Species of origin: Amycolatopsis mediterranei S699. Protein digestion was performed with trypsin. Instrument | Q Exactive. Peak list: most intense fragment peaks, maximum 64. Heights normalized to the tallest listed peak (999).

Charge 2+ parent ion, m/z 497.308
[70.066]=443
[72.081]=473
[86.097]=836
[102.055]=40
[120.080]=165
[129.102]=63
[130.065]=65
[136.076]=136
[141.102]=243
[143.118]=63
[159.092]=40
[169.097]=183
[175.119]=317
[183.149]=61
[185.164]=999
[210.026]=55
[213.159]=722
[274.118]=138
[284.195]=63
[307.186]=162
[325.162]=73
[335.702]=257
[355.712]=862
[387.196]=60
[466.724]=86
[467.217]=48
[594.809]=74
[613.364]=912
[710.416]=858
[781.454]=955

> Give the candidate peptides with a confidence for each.
LVAPPLLDR
Est. probability: 99%

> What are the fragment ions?
175.12 y1, 613.36 y5, 307.19 y5 2+, 710.42 y6, 355.71 y6 2+, 781.45 y7, 213.16 b2, 284.20 b3, 185.16 a2, 141.10 int AP-CO, 169.10 int AP, 70.07 Imm-P, 72.08 Imm-V, 86.10 Imm-L/I